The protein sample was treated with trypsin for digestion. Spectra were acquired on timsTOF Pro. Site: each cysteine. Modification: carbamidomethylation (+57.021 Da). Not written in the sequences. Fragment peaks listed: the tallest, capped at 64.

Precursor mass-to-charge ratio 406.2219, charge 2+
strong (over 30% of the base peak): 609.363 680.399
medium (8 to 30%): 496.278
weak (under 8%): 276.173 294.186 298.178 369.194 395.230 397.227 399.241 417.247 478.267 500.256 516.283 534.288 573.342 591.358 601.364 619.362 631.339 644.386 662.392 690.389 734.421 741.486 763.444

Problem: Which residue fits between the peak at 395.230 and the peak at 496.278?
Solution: The spacing comes out at 101.048. That corresponds to threonine (T), residue mass 101.048.

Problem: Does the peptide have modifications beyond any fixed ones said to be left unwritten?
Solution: No modification to report.

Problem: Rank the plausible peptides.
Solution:
- MALTTFK: 99%

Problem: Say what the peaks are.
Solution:
276.173,y2-18
395.230,y3
478.267,y4-18
496.278,y4
500.256,b5-18
591.358,y5-18
609.363,y5
662.392,y6-18
680.399,y6

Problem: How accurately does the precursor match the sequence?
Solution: With a calculated m/z of 406.2228, the error comes to -2.1 ppm.